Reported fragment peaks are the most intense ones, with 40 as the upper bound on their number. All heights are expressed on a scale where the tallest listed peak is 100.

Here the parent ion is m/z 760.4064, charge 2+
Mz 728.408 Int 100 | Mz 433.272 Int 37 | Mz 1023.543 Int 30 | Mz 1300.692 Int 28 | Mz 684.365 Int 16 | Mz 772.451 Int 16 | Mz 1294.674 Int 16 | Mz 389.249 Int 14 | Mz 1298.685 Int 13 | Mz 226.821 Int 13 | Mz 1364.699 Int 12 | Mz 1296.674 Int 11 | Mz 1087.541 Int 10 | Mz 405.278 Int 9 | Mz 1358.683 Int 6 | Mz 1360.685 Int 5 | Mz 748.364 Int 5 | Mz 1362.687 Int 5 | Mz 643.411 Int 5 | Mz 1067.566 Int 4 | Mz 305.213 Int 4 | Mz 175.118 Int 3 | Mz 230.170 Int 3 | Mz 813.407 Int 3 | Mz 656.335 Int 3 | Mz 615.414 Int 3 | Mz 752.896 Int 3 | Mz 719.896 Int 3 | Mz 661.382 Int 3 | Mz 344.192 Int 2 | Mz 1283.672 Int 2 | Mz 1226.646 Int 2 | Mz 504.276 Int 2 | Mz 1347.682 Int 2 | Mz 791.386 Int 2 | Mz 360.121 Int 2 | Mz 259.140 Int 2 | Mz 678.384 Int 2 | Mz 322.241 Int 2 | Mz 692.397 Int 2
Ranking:
1. (tmtpro)-QPLEPM(ox)DITR (confidence 99%)
Modified residues: a TMTpro tag on the N-terminus and oxidation on M6 | Monoisotopic mass: 1518.8037 Da | Matched intensity: 66% | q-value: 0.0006
Fragment annotation:
y1 175.118
y2-NH3 259.140
cleaved tag 305.213
int. PM(ox)D 360.121
y3 389.249
a1 405.278
b1 433.272
y4 504.276
a3 615.414
b3 643.411
y6-CH4SO 684.365
prec-CH4SO 2+ 728.408
y6 748.364
b4 772.451
y7-CH4SO 813.407
y9-CH4SO 1023.543
b7-CH4SO 1067.566
y9 1087.541
b8-H2O 1226.646

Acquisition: Digestion of the proteins employed trypsin. The spectra were recorded on Orbitrap Fusion Lumos.